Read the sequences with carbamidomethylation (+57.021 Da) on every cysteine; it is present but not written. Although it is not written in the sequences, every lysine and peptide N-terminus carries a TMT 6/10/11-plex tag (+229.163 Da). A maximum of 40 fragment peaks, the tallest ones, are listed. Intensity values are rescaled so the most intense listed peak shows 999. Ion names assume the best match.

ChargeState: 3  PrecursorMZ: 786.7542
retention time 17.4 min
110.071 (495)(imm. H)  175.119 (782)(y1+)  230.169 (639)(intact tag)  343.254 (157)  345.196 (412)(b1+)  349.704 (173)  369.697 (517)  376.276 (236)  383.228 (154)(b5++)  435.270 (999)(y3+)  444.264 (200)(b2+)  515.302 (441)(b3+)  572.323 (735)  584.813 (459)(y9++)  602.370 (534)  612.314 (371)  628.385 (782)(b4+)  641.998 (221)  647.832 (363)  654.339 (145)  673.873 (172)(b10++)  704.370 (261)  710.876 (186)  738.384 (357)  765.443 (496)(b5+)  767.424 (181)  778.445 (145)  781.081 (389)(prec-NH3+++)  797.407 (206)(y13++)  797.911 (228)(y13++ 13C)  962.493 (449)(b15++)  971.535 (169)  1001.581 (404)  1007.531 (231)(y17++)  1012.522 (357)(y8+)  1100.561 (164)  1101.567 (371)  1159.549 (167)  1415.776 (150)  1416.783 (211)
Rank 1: DVALHPVNDRPEHVDFLR (99%)
Molecular formula: C102[13C]4H165N30[15N]O30
Matched intensity: 56%
Bond coverage: 9 of 17
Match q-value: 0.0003
Taxon: Qipengyuania flava
Stretches of unproven order: P6-D9, P11-D15, F16-L17

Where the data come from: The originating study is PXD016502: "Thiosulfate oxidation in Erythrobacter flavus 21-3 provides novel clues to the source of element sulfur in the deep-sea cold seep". The biological material was derived from Qipengyuania flava. Experimental condition: strain: 21-3; genome: CP032228; material: cells; genotype: wild type; medium: 2216E marine broth in artificial seawater. Proteolysis was carried out with trypsin. Spectra from Q Exactive Plus, fragmentation method HCD.